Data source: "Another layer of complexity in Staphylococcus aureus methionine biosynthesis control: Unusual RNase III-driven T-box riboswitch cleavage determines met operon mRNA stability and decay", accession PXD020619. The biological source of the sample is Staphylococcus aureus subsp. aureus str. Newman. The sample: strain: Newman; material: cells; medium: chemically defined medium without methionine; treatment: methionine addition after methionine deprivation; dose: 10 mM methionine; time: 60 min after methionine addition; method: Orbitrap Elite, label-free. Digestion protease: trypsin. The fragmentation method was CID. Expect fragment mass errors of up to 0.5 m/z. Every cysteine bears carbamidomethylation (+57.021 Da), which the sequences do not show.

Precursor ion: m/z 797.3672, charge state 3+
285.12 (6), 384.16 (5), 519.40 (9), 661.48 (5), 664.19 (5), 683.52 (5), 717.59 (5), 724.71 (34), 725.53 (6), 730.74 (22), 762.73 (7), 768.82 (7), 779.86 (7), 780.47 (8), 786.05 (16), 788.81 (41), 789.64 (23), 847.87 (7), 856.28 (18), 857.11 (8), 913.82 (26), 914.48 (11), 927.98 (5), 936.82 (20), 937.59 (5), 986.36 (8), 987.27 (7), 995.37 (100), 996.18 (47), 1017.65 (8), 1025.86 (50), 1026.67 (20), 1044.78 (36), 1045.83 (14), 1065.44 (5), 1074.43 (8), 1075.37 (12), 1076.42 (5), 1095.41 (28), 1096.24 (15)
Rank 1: SNTVYDQEQERDKYDQFPK
Confidence: 0.99
Other contenders: nothing close
Theoretical neutral mass: 2389.0822 Da
Precursor error: -1.0 ppm
Share of listed intensity explained: 49%
Cleavages seen: 8 of 18
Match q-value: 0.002
Source protein: Uncharacterized protein (NWMN_0969, A0A0H3KFQ4)
Organism: Staphylococcus aureus
Observed mass: 2389.080 Da
Order taken from the database: S1-N2, Q7-Q9, E10-D15, Q16-F17, P18-K19
Marked peaks:
| m/z | ion |
|---|---|
| 285.12 | b3-H2O |
| 384.16 | b4-H2O |
| 519.40 | y4 |
| 730.74 | y17^3 |
| 780.47 | y6-NH3 or a7 |
| 788.81 | b13-H2O^2 or b13-NH3^2 |
| 856.28 | y13^2 |
| 913.82 | y14^2 |
| 936.82 | b15^2 |
| 995.37 | y15^2 |
| 1044.78 | y16^2 |
| 1065.44 | b9 |
| 1074.43 | b17^2 |
| 1095.41 | y17^2 |